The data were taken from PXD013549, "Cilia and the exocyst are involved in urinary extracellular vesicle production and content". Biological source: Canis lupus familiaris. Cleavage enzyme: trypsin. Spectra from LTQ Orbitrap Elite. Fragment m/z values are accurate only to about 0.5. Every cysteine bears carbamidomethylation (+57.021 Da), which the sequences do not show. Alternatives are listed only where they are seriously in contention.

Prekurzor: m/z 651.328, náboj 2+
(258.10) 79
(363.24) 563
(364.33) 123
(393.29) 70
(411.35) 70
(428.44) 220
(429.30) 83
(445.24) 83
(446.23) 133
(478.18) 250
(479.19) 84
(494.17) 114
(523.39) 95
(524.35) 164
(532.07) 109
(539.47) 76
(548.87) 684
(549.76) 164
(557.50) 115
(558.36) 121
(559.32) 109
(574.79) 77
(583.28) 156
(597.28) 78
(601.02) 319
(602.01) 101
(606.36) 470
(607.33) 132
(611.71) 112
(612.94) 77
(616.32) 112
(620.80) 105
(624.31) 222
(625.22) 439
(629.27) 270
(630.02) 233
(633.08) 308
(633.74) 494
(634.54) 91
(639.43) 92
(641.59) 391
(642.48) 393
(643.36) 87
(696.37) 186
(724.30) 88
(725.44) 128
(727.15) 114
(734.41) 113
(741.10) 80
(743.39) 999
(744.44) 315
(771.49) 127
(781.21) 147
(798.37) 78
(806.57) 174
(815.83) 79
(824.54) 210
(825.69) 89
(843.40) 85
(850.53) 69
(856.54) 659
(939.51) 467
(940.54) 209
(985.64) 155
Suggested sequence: TSQELHKDTSR (secure, 99%)
Formula: C52H88N18O21; Monoisotopic mass: 1300.6371 Da; Share of listed intensity explained: 47%; Residues whose order the peaks leave open: T9-R11
Matched peaks: {"363.24": "y(3) +TSR", "478.18": "y(4) +D", "606.36": "y(5) +K", "743.39": "y(6) +H", "856.54": "y(7) +L", "985.64": "y(8) +E", "557.50": "y(9)²⁺ +Q", "601.02": "y(10)²⁺ +S", "446.23": "b(4)", "696.37": "b(6) +LH", "824.54": "b(7) +K", "939.51": "b(8) +D", "725.44": "y(6)-H2O", "642.48": "precursor-H2O²⁺", "364.33": "y(3) 13C", "479.19": "y(4) 13C", "607.33": "y(5) 13C", "744.44": "y(6) 13C", "825.69": "b(7) 13C", "940.54": "b(8) 13C"}